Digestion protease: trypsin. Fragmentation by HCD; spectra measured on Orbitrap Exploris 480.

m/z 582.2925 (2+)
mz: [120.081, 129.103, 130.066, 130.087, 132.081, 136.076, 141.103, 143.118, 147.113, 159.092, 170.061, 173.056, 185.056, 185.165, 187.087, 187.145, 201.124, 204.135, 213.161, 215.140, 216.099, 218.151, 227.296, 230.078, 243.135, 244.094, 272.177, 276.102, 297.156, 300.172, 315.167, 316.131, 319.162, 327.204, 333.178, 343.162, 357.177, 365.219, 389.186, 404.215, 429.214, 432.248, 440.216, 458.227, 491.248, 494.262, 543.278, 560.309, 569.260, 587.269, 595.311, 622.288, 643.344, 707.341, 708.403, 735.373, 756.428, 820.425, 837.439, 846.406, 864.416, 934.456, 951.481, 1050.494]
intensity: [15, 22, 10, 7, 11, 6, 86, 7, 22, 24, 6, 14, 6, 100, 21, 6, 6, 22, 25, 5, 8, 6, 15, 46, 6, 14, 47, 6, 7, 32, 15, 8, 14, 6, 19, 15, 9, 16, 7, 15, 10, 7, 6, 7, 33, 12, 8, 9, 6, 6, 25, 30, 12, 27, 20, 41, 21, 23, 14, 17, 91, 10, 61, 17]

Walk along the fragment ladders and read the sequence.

The uncharged mass of the precursor at m/z 582.2925 (2+) is 1162.570 Da.

y ions: C-terminus first, starting mass water plus a proton (19.018):
y1 147.113: +128.095 = K
y? 333.178: +186.065 = a gap consistent with W, or A + D, or E + G
y? 404.215: +71.037 = A
y? 491.248: +87.033 = S
y? 622.288: +131.040 = M
y? 735.373: +113.085 = L/I
y? 864.416: +129.043 = E
y? 1050.494: +186.078 = W
From the final y ion to the full peptide (MH+): 113.08 = L/I

b ladder, starting at 1.007 for a proton, read from the N-terminus:
b2 300.172: +299.165 = a gap consistent with L/I + W
b3 429.214: +129.042 = E

So far the sequence reads LWELMSA<186.065>K, with masses in place of the unread parts. Read L as L or I.

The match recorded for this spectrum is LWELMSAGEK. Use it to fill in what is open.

186.065 Da is GE, whose residues add up to 186.064.
Peptide mass: 1162.569 Da (calculated).

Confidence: 98%
Identified fragments: 129.103 is y1-H2O | 130.087 is y1-NH3 | 147.113 is y1 | 159.092 is immonium W | 216.099 is int SAG | 272.177 is a2 | 300.172 is b2 | 315.167 is y3-H2O | 333.178 is y3 | 404.215 is y4 | 429.214 is b3 | 491.248 is y5 | 622.288 is y6 | 735.373 is y7 | 846.406 is y8-H2O | 864.416 is y8 | 1050.494 is y9